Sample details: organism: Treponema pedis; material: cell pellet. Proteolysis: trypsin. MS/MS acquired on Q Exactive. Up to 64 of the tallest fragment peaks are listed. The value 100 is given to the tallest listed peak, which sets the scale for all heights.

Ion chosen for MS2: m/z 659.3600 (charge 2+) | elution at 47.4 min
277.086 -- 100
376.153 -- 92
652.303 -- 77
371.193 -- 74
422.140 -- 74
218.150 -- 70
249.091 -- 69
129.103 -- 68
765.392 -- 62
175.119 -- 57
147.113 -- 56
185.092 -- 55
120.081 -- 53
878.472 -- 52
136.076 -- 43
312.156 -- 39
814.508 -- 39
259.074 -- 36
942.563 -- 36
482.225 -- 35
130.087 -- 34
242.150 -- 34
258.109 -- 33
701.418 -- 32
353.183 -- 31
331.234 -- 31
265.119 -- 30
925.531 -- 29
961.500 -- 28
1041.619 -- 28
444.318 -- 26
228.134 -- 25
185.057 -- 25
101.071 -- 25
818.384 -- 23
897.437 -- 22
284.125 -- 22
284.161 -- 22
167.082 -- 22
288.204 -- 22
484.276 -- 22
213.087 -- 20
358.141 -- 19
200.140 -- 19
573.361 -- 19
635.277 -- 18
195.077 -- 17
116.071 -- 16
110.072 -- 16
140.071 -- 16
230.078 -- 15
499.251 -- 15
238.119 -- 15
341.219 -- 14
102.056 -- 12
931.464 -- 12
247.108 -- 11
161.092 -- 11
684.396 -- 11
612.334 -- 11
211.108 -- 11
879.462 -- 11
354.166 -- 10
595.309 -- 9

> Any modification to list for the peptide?
Yes, the peptide bears oxidation on M1.

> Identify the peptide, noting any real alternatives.
- M[Oxidation]EVQLQELIAK: 99%

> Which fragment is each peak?
147.11: y1
218.15: y2
331.23: y3
444.32: y4
573.36: y5
701.42: y6
814.51: y7
942.56: y8
277.09: b2
376.15: b3
129.10: y1-H2O
130.09: y1-NH3
200.14: y2-H2O
684.40: y6-NH3
925.53: y8-NH3
213.09: b2-CH4SO
259.07: b2-H2O
312.16: b3-CH4SO
358.14: b3-H2O
249.09: a2
341.22: int(VQL)
353.18: int(LQE-H2O)
371.19: int(LQE)
484.28: int(LQEL)
499.25: int(QLQE)
101.07: imm Q
102.06: imm E

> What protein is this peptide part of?
V-type ATP synthase subunit E (atpE, S6A019, Treponema pedis), residues 1 to 11.

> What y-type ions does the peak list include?
y1, y2, y3, y4, y5, y6, y7 and y8.